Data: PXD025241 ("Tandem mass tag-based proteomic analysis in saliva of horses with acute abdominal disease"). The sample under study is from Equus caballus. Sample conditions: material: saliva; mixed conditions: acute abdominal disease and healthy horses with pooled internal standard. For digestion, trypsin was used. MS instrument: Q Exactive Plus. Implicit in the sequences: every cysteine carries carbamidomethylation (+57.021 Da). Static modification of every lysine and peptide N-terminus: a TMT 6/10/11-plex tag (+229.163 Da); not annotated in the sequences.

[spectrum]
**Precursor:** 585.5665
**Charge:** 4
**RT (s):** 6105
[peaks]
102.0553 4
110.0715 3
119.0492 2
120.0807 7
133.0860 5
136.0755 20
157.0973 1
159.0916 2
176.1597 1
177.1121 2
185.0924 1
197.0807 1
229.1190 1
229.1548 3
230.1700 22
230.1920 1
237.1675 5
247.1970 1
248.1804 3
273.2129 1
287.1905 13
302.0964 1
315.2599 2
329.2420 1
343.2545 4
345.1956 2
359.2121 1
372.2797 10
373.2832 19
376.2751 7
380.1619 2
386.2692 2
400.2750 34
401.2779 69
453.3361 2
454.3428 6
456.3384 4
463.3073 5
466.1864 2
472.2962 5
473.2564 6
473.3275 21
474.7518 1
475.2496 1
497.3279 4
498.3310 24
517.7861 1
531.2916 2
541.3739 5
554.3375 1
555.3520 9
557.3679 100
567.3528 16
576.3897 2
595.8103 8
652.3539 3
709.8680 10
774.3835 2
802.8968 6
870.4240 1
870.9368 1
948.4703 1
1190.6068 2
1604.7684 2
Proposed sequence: RPCFSALELDEGYVPK
Confidence: 99%
Mods: only the fixed ones | Formula: C100[13C]8H169N23[15N]2O30S | Theoretical neutral mass: 2338.2397 Da | Precursor error: -1.2 ppm | Intensity explained: 25% | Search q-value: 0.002 | From protein: Albumin (ALB, P35747) | Species: Equus caballus | Order taken from the database: P2-A6, Y13-V14
Peak labels: intact tag at 230.1700; y2 at 473.3275; Y immonium at 136.0755; b10++ at 709.8680; b8++ at 595.8103; y1 at 376.2751; F immonium at 120.0807; b12++ at 802.8968; y2++ at 237.1675; E immonium at 102.0553; b9++ at 652.3539; b11++ at 774.3835; b7++ at 531.2916; b8 at 1190.6068; b1 at 386.2692; b12 at 1604.7684; b6++ M+1 at 475.2496; b6++ at 474.7518